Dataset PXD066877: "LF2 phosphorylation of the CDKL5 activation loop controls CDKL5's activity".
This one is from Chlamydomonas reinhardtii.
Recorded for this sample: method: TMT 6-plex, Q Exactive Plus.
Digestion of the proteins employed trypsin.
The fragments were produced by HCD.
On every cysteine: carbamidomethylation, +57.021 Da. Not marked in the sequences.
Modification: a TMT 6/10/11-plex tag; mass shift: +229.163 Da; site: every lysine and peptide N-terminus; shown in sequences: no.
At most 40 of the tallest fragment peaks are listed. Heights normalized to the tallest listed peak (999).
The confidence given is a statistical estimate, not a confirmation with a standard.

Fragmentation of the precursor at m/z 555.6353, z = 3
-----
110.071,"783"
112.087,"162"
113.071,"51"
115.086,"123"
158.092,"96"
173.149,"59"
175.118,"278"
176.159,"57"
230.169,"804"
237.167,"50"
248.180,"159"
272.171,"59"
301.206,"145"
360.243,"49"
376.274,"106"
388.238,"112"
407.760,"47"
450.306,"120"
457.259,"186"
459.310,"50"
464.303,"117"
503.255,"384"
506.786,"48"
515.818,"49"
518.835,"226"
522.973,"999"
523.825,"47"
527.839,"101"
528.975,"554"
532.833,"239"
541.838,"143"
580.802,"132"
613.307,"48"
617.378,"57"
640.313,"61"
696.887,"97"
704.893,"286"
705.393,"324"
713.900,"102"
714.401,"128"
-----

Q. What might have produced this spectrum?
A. SAS[+79.9663]KLHPSGSR
How sure: probable
Lower-ranked matches: S[+79.9663]ASKLHPSGSR, unlikely

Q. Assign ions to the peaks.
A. H immonium 110.071, R-NH3 immonium 112.087, y1-NH3 158.092, y1 175.118, tag ion 230.169, a2 360.243, b2 388.238, b4-H3PO4(2+) 407.760, b3-H3PO4 457.259, b5-H3PO4(2+) 464.303, y5 503.255, precursor-H3PO4(3+) 522.973, b6-H3PO4(2+) 532.833, y6 640.313

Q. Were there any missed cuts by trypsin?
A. 1, located after K4.

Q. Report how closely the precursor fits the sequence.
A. The calculated value is m/z 555.6344, and the resulting error is +1.7 ppm.